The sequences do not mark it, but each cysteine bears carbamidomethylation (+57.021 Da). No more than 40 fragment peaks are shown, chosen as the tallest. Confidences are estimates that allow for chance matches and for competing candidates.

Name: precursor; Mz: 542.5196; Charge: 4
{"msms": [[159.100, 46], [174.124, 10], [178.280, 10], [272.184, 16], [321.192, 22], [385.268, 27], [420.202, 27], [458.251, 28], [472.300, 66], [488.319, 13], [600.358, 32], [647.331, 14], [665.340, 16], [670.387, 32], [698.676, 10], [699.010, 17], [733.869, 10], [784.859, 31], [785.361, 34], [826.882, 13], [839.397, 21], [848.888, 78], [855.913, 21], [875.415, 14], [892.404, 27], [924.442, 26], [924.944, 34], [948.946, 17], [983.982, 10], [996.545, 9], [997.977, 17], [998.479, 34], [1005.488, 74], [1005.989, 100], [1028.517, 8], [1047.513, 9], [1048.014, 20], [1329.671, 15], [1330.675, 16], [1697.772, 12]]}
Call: GVFHM(+15.99)PHFIPPDCQSLLR
Match confidence: 0.99
PTMs: oxidation on M5
Chemical formula: C98H147N27O25S2
Calculated mass: 2166.0503 Da
Mass error: -0.5 ppm
Explained intensity: 91%
Neutral mass: 2166.049 Da
Annotation: 488.319 is y4 | 159.100 is z1 | 272.184 is z2 | 385.268 is z3 | 472.300 is z4 | 600.358 is z5 | 875.415 is z7 | 1329.671 is z11 | 665.340 is z11 2+ | 733.869 is z12 2+ | 855.913 is z14 2+ | 924.442 is z15 2+ | 997.977 is z16 2+ | 1047.513 is z17 2+ | 698.676 is z17 3+ | 174.124 is c2 | 321.192 is c3 | 458.251 is c4 | 839.397 is c7 | 420.202 is c7 2+ | 647.331 is c11 2+ | 784.859 is c13 2+ | 848.888 is c14 2+ | 892.404 is c15 2+ | 948.946 is c16 2+ | 1005.488 is c17 2+ | 1330.675 is z11+H | 699.010 is z17 3+ 13C | 785.361 is c13 2+ 13C | 924.944 is z15 2+ 13C | 998.479 is z16 2+ 13C | 1005.989 is c17 2+ 13C | 1048.014 is z17 2+ 13C

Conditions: The sample was prepared from Mus musculus. Proteins were proteolysed with trypsin. Instrument used: LTQ Orbitrap. Fragmentation used: ETD.